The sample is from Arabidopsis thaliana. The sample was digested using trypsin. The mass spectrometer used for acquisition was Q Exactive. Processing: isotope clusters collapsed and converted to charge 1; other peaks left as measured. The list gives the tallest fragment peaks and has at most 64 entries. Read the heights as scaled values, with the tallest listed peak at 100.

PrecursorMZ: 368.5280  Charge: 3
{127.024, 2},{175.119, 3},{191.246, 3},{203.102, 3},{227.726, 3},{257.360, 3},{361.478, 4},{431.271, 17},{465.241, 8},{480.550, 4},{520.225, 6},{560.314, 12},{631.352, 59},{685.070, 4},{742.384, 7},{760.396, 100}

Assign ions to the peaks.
{"y1": 175.119, "y3": 431.271, "y4": 560.314, "y5": 631.352, "y6": 760.396, "y6-H2O": 742.384}

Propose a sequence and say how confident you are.
LTEEAEQKR
Chance of being right: 0.99
Competing matches: none in contention

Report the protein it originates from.
Eukaryotic translation initiation factor 3 subunit A (TIF3A1, Q9LD55), residues 599 to 607; it is shared, with other genes numbering 3.